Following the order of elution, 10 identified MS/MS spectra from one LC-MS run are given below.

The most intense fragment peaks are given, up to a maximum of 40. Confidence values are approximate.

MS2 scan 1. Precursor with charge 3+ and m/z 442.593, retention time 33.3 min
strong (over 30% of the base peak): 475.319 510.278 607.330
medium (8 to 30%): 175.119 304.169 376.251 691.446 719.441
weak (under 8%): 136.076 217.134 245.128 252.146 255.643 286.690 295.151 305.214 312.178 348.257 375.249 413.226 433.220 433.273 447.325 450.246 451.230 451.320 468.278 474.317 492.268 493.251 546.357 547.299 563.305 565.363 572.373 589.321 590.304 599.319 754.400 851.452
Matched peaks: y1 175.119, int. PF-CO 217.134, int. PF 245.128, y4++ 255.643, y2-NH3 295.151, y5++ 304.169, intact tag 305.214, y2 312.178, a1 348.257, b1 376.251, y3 413.226, int. PPTH 433.220, a2 447.325, b2 475.319, y4-H2O 492.268, y4-NH3 493.251, y4 510.278, b3 572.373, y5-H2O 589.321, y5-NH3 590.304, y5 607.330, a4 691.446, b4 719.441, y6 754.400, y7 851.452
Peptide matches: {"[TMTpro]-AVPFPPTHR": "99%"}
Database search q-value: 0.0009

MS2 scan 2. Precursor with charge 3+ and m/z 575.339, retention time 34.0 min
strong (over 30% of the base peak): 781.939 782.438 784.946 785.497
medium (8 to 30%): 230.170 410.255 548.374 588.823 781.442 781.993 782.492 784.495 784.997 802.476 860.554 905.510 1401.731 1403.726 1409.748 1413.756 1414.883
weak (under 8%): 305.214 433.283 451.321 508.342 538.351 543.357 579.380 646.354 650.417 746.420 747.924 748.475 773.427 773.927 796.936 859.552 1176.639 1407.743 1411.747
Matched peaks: intact tag 305.214, b5++ 410.255, y1 451.321, y2 548.374, b8++ 588.823, b5-NH3 802.476, y5 905.510, b8 1176.639
Peptide matches: {"[TMTpro]-TSGLRPMEPK[TMTpro]": "90%"}
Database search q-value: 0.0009

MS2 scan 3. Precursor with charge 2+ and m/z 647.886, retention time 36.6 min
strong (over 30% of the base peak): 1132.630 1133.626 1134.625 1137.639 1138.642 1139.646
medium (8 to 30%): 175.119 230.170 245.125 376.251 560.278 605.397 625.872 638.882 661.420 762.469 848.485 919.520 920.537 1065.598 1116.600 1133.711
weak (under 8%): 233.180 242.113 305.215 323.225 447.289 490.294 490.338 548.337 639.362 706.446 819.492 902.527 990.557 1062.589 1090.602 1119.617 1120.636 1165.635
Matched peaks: y1 175.119, y2-NH3 245.125, intact tag 305.215, b1 376.251, b2 447.289, b3 548.337, parent-H2O++ 638.882, b4 661.420, b5 762.469, b6 819.492, y8 848.485, b7-H2O 902.527, y9 919.520, b7 920.537
Peptide matches: {"[TMTpro]-AATITGTLSR": "99%"}
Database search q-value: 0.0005

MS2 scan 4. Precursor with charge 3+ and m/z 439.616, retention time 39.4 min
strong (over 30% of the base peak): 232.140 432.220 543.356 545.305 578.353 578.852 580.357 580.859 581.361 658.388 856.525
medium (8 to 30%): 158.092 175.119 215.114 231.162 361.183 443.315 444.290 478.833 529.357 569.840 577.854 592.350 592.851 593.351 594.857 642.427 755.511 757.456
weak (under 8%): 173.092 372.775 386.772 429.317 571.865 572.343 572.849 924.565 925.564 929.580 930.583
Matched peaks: y1-NH3 158.092, y1 175.119, y2-NH3 215.114, b1++ 231.162, y2 232.140, y3 361.183, b4++ 386.772, y4 432.220, b5++ 443.315, b6++ 478.833, b7++ 543.356, y5 545.305, b8++ 571.865, b3-NH3 642.427, y6 658.388, b4-NH3 755.511, y7 757.456, y8 856.525
Peptide matches: {"[TMTpro]-RVVLLAEGR": "99%"}
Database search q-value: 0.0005

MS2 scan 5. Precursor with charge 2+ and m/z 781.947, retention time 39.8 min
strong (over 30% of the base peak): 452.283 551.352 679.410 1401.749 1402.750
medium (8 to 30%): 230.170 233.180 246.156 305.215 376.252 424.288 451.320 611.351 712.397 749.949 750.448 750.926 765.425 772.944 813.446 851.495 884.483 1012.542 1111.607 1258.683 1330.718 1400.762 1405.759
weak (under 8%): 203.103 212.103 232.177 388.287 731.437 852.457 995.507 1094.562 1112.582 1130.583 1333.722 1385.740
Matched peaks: int. TT 203.103, intact tag 305.215, a1 424.288, y1 451.320, b1 452.283, b2 551.352, y2 611.351, b3 679.410, y3 712.397, b4 750.448, parent-H2O++ 772.944, y4 813.446, b5 851.495, y5 884.483, y6-NH3 995.507, y6 1012.542, b7-H2O 1094.562, y7 1111.607, b7 1112.582
Peptide matches: {"[TMTpro]-FVQATTC[Carbamidomethyl]K[TMTpro]": "99%"}
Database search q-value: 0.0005

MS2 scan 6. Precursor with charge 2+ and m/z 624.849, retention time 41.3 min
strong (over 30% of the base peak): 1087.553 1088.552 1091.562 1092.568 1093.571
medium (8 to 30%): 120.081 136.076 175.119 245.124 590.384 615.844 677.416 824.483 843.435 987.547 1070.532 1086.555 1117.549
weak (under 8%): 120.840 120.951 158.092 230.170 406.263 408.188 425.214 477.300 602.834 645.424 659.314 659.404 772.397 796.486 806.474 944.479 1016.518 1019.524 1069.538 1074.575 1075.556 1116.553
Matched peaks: imm(F) 120.081, imm(Y) 136.076, y1-NH3 158.092, y1 175.119, y2-NH3 245.124, b1 406.263, y3-NH3 408.188, y3 425.214, b2 477.300, b3 590.384, parent-H2O++ 615.844, y5 659.314, b4-H2O 659.404, b4 677.416, y6 772.397, a5 796.486, b5-H2O 806.474, b5 824.483, y7 843.435, b6 987.547, b7 1074.575
Peptide matches: {"[TMTpro]-TAISFYSR": "99%"}
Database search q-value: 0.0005

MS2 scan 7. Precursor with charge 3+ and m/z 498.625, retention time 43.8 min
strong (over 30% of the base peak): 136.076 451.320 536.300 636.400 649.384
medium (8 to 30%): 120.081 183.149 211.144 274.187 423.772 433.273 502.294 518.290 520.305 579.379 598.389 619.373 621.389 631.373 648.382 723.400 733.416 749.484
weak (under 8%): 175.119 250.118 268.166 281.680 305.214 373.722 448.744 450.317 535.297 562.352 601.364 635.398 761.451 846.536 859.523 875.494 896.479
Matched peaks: imm(F) 120.081, imm(Y) 136.076, intact tag 305.214, b1 433.273, y1 451.320, b2-H2O 502.294, b2 520.305, y2 598.389, b3-H2O 601.364, b3 619.373, b4 733.416, y3 761.451, y4 875.494, b5 896.479
Peptide matches: {"[TMTpro]-QSVNYFK[TMTpro]": "99%"}
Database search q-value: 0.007

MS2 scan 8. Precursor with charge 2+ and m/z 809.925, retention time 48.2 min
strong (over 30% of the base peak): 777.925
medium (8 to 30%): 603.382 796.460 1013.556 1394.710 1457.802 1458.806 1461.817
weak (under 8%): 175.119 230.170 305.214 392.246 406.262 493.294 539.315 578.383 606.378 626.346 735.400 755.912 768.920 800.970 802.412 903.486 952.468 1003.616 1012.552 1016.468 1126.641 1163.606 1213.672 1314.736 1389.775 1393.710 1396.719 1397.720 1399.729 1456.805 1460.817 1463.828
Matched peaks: y1 175.119, intact tag 305.214, b1 392.246, b2 539.315, y5 603.382, b3 626.346, parent-CH4SO++ 777.925, b6-CH4SO 952.468, b6 1016.468, y10-CH4SO 1163.606
Peptide matches: {"[TMTpro]-SFSM[Oxidation]QDLTTIR": "90%"}
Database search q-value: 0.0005

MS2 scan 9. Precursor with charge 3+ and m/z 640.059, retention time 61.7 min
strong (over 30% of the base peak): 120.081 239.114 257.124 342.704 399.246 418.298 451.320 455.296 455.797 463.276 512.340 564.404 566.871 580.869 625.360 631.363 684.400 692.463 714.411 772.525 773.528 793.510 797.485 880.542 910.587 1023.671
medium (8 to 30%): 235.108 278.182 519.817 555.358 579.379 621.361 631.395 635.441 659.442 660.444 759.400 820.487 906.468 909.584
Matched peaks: b2++ 278.182, b3++ 342.704, b4++ 399.246, b1 418.298, y1 451.320, b5++ 463.276, b6++ 519.817, b2 555.358, y2 564.404, y3 635.441, b3 684.400, y4 692.463, y5 793.510, b4 797.485, y6 880.542
Peptide matches: {"[TMTpro]-LHEIQISTGAIK[TMTpro]": "99%"}
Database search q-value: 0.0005

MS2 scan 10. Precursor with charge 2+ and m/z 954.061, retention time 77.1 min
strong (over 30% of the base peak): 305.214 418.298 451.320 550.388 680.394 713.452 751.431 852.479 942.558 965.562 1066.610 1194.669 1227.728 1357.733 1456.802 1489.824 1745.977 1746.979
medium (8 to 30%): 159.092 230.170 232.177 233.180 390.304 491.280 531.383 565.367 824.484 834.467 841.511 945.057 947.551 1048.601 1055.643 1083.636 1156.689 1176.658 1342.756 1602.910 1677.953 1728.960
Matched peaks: intact tag 305.214, a1 390.304, b1 418.298, y1 451.320, y2 550.388, b2 565.367, b3 680.394, y3 713.452, b4 751.431, y4-NH3 824.484, b5-H2O 834.467, y4 841.511, b5 852.479, y5 942.558, parent-H2O++ 945.057, b6-H2O 947.551, b6 965.562, b7-H2O 1048.601, y6 1055.643, b7 1066.610, y7 1156.689, b8-H2O 1176.658, b8 1194.669, y8 1227.728, y9 1342.756, b9 1357.733, b10 1456.802, y10 1489.824
Peptide matches: {"[TMTpro]-LFDATLTQYVK[TMTpro]": "99%"}
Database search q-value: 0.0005

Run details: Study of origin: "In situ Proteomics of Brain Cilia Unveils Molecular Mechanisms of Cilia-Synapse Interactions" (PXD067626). Sample from Mus musculus. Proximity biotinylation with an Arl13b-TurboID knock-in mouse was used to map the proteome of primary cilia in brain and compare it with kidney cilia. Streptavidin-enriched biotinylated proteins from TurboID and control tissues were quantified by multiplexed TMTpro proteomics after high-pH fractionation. Recorded for this sample: extract: streptavidin-enriched biotinylated proteins; fraction: fraction 9. The proteins underwent trypsin digestion. These are HCD spectra.